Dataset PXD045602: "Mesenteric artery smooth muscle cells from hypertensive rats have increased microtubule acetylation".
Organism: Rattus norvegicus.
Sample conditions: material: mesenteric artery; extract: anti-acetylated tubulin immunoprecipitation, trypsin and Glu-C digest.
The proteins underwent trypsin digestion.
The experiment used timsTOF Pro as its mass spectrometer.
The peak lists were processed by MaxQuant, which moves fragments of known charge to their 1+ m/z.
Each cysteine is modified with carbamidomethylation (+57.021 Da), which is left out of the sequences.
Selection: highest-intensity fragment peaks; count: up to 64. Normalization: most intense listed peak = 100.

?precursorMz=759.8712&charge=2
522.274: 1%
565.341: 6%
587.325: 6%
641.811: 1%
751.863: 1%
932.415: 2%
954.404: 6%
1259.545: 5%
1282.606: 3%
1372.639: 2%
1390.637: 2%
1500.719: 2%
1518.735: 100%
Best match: HVVDATHGDPHALK and a sodium ion in place of a proton (+21.982 Da), position not fixed by the fragments [possible, 40%]
Interpreted peaks: y5 = 565.34, y12 = 1282.61, y12 2+ = 641.81, b5 = 522.27, b9 = 954.40, b12 = 1259.55, b13 = 1372.64, precursor = 1518.74